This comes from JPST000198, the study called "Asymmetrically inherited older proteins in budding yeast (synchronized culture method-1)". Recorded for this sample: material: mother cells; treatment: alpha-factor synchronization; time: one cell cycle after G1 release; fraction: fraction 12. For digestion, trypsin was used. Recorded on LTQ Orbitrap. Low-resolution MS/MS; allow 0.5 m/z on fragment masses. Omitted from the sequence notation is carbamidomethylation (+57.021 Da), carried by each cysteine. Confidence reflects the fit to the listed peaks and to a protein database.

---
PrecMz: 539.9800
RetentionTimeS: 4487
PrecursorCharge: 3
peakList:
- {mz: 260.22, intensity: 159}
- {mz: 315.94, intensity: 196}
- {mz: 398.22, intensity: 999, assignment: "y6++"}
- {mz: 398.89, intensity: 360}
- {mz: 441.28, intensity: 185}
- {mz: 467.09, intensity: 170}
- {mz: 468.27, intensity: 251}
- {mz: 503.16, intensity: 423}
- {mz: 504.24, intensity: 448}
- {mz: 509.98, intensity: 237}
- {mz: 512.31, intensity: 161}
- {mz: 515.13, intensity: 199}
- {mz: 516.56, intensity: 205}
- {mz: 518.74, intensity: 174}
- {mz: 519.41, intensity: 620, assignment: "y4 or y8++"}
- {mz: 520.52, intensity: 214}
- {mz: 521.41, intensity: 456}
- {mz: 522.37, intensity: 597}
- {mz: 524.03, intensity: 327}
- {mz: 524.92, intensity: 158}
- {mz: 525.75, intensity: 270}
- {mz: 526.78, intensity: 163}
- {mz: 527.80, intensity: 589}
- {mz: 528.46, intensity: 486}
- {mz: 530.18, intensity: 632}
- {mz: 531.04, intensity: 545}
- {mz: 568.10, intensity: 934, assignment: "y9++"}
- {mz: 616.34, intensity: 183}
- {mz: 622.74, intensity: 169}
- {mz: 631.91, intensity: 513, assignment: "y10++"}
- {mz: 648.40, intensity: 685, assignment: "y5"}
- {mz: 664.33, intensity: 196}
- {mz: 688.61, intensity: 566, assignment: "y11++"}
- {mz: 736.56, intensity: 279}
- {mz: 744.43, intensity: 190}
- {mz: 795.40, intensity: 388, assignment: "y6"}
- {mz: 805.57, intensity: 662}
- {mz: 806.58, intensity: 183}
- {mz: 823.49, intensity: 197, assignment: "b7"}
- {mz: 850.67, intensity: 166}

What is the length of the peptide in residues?
Number of residues: 13.

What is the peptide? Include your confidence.
1) ELLKPLEFEFKPK, high